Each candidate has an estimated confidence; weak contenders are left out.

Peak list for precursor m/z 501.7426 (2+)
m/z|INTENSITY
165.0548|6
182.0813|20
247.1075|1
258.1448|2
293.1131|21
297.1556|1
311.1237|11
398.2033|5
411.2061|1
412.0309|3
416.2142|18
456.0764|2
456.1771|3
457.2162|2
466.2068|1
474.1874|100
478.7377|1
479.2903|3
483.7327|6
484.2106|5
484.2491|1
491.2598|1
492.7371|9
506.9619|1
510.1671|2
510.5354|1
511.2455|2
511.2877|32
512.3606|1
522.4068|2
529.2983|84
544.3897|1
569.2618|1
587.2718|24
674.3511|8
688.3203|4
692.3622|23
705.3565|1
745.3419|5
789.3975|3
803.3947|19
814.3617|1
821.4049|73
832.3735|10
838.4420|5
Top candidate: GISGTIYEY
Estimated confidence: 99%
PTMs: none | Elemental formula: C46H67N9O16 | Error: +0.1 ppm | Explained intensity: 90% | Bonds covered: 7 of 8 | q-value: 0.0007 | From protein: Glutathione peroxidase 3 (GPX3, P22352)
Ions assigned:
  182.0813 y1
  258.1448 b3
  293.1131 y2-H2O
  297.1556 b4-H2O
  311.1237 y2
  398.2033 b5-H2O
  416.2142 b5
  456.1771 y3-H2O
  474.1874 y3
  492.7371 p-H2O++
  511.2877 b6-H2O
  529.2983 b6
  569.2618 y4-H2O
  587.2718 y4
  674.3511 b7-H2O
  688.3203 y5
  692.3622 b7
  745.3419 y6
  803.3947 b8-H2O
  814.3617 y7-H2O
  821.4049 b8
  832.3735 y7

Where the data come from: This sample is of Homo sapiens origin. The workflow contained no protease digestion step. These are CID spectra acquired on LTQ Orbitrap.